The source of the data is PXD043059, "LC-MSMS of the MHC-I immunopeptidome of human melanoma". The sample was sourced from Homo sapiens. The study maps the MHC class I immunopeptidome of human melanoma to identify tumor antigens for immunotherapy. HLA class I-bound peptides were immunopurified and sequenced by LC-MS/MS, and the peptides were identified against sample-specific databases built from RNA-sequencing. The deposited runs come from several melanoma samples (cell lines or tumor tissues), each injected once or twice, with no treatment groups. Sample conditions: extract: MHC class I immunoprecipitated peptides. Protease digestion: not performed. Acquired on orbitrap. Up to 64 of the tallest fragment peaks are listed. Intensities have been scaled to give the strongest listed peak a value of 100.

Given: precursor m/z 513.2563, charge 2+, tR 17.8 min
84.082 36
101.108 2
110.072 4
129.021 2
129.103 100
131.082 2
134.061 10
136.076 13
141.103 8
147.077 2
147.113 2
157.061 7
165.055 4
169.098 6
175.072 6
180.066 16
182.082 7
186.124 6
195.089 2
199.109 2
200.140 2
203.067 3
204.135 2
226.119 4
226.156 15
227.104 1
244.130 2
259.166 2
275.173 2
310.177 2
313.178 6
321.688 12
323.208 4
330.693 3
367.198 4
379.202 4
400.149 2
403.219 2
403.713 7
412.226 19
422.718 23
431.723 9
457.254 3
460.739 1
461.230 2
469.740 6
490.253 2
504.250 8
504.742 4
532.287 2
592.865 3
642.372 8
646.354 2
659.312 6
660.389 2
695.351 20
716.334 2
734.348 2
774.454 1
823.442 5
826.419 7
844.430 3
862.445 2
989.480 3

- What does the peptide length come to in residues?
  9 residues in total.

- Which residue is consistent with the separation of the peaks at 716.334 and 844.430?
  It works out to 128.096, which fits lysine (K) (residue mass 128.095).

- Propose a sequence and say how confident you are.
  * SDKGRDGKY - 99%

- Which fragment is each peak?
  y1 182.082
y2 310.177
y3 367.198
y6 695.351
y7 823.442
y7++ 412.226
y8++ 469.740
b2 203.067
b6 659.312
b7 716.334
b8 844.430
b8++ 422.718
y7-H2O++ 403.219
y7-NH3++ 403.713
y8-H2O++ 460.739
y8-NH3++ 461.230
b8-H2O 826.419
a2 175.072
p-H2O++ 504.250
p-NH3++ 504.742
int(DKGR) 457.254
imm K-NH3 84.082
imm K 101.108
imm Y 136.076

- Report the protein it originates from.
  Fibronectin type III domain-containing protein 3B (FNDC3B, Q53EP0), residues 321 to 329.